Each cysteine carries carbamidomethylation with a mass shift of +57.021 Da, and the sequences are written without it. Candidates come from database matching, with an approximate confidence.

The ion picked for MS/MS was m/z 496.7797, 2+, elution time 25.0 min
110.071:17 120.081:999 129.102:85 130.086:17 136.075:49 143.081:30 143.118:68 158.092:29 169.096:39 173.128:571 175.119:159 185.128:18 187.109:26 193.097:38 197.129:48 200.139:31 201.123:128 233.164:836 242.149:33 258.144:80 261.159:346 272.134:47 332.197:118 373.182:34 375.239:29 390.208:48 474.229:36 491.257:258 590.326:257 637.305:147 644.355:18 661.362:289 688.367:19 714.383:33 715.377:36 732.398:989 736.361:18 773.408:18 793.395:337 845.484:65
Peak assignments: y1 = 175.119, y3 = 390.208, y4 = 491.257, y5 = 590.326, y6 = 661.362, y7 = 732.398, y8 = 845.484, b2 = 261.159, b3 = 332.197, y1-17 = 158.092, y2-17 = 272.134, y3-17 = 373.182, y4-17 = 474.229, y7-18 = 714.383, y7-17 = 715.377, a2 = 233.164, internal AA = 143.081, internal VT-28 = 173.128, internal LA = 185.128, internal VT = 201.123, internal AAV = 242.149, immonium F = 120.081
Top candidate: FLAAVTTNR - 0.99
PTMs: none; Formula: C44H73N13O13; Intensity explained: 83%; Backbone bonds with an ion: 7 of 8; Taxon: Homo sapiens; Neutral mass: 991.545 Da; Residues the ladder does not order: T7-N8

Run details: The material is from Homo sapiens. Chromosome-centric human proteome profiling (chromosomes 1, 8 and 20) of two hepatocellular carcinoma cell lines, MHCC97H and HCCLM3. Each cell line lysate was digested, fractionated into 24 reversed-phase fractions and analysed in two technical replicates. Recorded for this sample: run type: fraction series; strain: HCCLM3; material: cells; health: hepatocellular carcinoma; method: Q Exactive, data-dependent LC-MS/MS. Fragmentation method: HCD.